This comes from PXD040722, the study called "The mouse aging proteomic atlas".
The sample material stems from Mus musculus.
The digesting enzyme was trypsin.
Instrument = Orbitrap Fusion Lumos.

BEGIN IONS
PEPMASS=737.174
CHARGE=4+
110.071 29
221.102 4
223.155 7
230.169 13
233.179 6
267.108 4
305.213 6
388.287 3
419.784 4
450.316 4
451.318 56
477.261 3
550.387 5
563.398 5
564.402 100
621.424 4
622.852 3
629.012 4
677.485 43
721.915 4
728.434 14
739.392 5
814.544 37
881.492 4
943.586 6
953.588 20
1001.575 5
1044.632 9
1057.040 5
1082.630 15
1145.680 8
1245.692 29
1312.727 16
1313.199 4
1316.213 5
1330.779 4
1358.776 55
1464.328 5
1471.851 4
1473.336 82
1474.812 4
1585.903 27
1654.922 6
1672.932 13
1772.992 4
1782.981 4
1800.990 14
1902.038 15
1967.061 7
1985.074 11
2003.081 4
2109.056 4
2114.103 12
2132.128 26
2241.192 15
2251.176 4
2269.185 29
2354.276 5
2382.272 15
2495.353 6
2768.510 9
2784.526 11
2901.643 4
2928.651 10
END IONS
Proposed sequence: [TMTpro]-TK[TMTpro]DEYLINSQTTEHIIK[TMTpro]
Reliability: firm
Modified residues: a TMTpro tag on the N-terminus, a TMTpro tag on K2 and a TMTpro tag on K17
Theoretical neutral mass: 2944.6691 Da
Share of listed intensity explained: 81%
Cleavages seen: 15 of 16
From protein: Isoleucine--tRNA ligase, mitochondrial (Iars2, Q8BIJ6)
Fragment matches: 564.402 y2, 1473.336 precursor 2+, 451.318 y1, 1358.776 b6, 677.485 y3, 814.544 y4, 110.071 imm(H), 2269.185 b14, 1245.692 b5, 1585.903 b8, 2132.128 b13, 953.588 b3, 2241.192 a14, 1902.038 b11, 2382.272 b15, 1082.630 b4, 1800.990 b10, 1672.932 b9, 2114.103 b13-H2O, 1985.074 b12-H2O, 1044.632 y6, 1145.680 y7, 943.586 y5, 305.213 intact tag, 1654.922 b9-H2O, 2495.353 b16, 2354.276 a15, 267.108 internal EH, 1471.851 b7, 2251.176 b14-H2O, 1782.981 b10-H2O, 2003.081 b12, 1330.779 a6, 1772.992 a10, 1474.812 y10, 419.784 b2 2+